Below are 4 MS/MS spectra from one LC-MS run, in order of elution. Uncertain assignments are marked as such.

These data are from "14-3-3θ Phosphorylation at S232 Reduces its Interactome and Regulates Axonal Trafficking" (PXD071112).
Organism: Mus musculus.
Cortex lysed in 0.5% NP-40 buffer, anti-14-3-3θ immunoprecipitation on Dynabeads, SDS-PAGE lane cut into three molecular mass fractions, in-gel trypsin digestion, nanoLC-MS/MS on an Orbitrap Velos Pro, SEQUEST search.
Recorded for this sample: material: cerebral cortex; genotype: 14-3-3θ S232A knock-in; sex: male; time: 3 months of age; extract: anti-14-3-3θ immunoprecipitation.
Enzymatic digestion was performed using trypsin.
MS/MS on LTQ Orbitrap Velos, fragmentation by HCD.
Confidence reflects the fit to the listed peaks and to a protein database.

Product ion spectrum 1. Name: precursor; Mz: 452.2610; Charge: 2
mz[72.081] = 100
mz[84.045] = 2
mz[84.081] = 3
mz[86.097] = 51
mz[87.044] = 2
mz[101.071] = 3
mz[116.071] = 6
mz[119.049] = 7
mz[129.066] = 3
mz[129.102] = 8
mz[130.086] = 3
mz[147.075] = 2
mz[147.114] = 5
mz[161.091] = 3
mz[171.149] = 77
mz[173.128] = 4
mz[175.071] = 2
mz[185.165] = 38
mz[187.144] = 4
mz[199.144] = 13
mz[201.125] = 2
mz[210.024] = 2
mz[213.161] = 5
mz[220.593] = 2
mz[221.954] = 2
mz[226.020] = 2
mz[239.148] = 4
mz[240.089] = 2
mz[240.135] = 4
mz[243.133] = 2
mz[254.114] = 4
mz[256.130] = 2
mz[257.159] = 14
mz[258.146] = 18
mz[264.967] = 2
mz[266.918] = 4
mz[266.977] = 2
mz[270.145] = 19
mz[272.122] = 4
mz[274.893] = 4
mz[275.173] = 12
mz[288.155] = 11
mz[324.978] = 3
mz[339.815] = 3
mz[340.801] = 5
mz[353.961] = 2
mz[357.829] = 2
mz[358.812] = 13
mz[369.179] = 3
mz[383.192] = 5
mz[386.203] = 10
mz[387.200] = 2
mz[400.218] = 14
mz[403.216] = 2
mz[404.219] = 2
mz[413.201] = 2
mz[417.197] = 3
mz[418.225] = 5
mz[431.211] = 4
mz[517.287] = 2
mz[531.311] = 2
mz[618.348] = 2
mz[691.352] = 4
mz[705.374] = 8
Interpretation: VVSSIE(+14.02)QK, probability 90%
Formula: C39H70N10O14 | Neutral mass: 902.507 Da
Fragment annotation:
Imm-V	72.08
Imm-Q-NH3	84.05
Imm-K-NH3	84.08
Imm-L/I	86.10
Imm-Q	101.07
y1-H2O	129.10
y1-NH3	130.09
int. SS-CO	147.08
y1	147.11
a2	171.15
int. SI-CO	173.13
int. SS	175.07
b2	199.14
int. SI	201.13
int. E(+14.02)Q-H2O	254.11
y4-H2O^2	257.16
y2-NH3	258.15
int. SSI-H2O	270.15
int. E(+14.02)Q	272.12
y2	275.17
int. SSI	288.16
y3-H2O	400.22
y3	418.23
int. SSIE(+14.02)	431.21
y4	531.31
y5	618.35
y6	705.37

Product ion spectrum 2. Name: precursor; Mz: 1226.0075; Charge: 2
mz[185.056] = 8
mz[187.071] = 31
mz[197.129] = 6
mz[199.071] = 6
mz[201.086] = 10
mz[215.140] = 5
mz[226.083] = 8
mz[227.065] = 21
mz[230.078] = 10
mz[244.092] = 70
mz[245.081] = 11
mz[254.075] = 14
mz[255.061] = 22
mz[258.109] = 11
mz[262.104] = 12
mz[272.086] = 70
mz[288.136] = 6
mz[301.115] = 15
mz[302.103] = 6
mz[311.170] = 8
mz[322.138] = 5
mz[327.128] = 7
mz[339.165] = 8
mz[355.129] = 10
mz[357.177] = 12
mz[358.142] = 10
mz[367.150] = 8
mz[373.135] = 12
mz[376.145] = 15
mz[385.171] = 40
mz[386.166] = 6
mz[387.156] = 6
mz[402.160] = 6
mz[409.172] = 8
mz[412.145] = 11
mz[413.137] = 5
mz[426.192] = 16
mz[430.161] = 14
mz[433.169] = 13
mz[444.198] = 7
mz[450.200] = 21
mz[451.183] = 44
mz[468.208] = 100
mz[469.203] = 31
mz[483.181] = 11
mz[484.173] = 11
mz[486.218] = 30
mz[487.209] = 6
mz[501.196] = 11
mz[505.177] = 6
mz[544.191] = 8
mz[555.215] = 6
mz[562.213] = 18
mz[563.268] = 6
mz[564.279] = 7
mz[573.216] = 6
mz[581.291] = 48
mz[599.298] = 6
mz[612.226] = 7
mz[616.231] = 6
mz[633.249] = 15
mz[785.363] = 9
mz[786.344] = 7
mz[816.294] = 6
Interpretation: (+42.01)-DNLTLWTSDTQGDEAEAGEGGEN, probability 40%
Neutral mass: 2450.000 Da
Fragment annotation:
int. GE	187.07
int. LT-H2O	197.13
int. EA	201.09
int. LT	215.14
a2	244.09
y2-NH3	245.08
b2-H2O	254.08
b2-NH3	255.06
int. EAG	258.11
y2	262.10
b2	272.09
int. WT	288.14
y3-H2O	301.12
y3-NH3	302.10
a3	357.18
y4-H2O	358.14
int. GDEA	373.14
y4	376.15
b3	385.17
int. DTQG	402.16
b4-H2O	468.21
b4	486.22
y6-H2O	544.19
y6	562.21
b5-H2O	581.29
b5	599.30
y7-NH3	616.23
y7	633.25
y9-NH3	816.29

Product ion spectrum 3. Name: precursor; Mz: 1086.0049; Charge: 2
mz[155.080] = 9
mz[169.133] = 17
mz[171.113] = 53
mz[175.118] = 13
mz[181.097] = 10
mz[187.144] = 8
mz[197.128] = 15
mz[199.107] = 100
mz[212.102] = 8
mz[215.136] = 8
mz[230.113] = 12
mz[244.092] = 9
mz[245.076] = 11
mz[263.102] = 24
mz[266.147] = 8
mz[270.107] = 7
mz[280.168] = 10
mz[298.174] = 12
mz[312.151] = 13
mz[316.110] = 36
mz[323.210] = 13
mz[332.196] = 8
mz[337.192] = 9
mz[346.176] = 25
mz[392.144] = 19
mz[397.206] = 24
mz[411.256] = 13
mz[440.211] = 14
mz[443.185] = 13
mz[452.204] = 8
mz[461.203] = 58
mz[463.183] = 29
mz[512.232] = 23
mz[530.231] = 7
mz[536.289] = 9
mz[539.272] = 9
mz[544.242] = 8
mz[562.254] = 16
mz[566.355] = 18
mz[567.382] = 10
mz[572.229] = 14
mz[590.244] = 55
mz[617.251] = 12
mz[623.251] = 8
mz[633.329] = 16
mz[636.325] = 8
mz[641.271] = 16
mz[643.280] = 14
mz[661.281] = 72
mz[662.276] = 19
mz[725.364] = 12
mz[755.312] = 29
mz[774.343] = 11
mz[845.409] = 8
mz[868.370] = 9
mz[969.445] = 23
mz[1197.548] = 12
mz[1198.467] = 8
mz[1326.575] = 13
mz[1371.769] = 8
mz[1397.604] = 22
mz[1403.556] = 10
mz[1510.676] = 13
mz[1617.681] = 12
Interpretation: (+26.02)-TAFDEAIAELDTLNEDSYK, probability 90%
Source protein: 14-3-3 protein theta (Ywhaq, P68254) | Organism: Mus musculus | Neutral mass: 2169.995 Da
Fragment annotation:
a2	171.11
b2-H2O	181.10
int. TL-CO	187.14
int. TL-H2O	197.13
b2	199.11
int. TL	215.14
int. NE	244.09
int. DE	245.08
int. FD	263.10
int. DEA	316.11
b3	346.18
int. FDE	392.14
y3	397.21
b4-H2O	443.19
b4	461.20
int. AFDE	463.18
y4	512.23
b5-H2O	572.23
b5	590.24
y5	641.27
b6-H2O	643.28
b6	661.28
y6	755.31
b8	845.41
y8	969.45
y10	1197.55

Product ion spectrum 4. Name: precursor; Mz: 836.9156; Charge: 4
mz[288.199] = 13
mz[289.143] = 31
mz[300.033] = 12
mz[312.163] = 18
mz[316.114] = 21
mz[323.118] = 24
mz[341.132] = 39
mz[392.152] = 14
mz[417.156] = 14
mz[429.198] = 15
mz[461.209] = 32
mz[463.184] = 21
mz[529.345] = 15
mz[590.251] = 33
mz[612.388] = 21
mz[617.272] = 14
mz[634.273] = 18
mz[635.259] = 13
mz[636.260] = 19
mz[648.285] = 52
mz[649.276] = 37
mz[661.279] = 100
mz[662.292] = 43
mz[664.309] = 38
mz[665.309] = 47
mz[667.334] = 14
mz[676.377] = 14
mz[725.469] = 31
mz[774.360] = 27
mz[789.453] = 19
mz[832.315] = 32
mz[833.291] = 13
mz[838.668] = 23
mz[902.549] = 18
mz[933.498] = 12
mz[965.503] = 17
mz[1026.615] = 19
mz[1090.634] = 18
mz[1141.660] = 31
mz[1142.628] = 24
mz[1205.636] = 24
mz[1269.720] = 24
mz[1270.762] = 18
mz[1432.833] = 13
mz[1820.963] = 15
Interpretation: (+26.02)-TAFDEAIAELDTLSEESYKDSTLIM(+15.99)QLLR, probability 40%
Neutral mass: 3343.633 Da
Fragment annotation:
y2	288.20
int. DEA	316.11
int. DEAI	429.20
b4	461.21
y4	529.35
b5	590.25
b6	661.28
y5	676.38
b7	774.36
y6	789.45
y7	902.55
y9	1090.63
y10	1205.64